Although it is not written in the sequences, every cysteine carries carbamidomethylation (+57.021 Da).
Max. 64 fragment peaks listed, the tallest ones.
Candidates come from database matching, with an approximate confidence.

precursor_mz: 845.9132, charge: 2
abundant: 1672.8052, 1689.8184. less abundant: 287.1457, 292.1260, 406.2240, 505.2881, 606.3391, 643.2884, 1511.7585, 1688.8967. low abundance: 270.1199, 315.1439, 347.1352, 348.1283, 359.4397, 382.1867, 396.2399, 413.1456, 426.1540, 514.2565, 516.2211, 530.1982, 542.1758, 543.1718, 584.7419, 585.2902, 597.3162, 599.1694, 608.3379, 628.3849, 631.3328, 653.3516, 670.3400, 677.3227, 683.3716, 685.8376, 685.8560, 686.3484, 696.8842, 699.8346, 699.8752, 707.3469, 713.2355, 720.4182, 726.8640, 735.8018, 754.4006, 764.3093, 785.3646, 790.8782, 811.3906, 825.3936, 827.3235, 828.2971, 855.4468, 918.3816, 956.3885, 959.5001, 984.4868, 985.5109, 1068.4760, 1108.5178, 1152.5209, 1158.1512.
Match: QWDEGDLQLTVASTK [0.90]
PTMs: none
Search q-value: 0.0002
Neutral mass: 1689.812 Da
Ions assigned: a(2) (287.15) | b(2) (315.14) | y(4) (406.22) | b(3)-17 (413.15) | y(5) (505.29) | b(4)-17 (542.18) | y(6) (606.34) | y(12)^2 (631.33) | b(6)-18 (713.24) | b(7)-17 (827.32) | b(9)-17 (1068.48)

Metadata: The sample was digested using trypsin.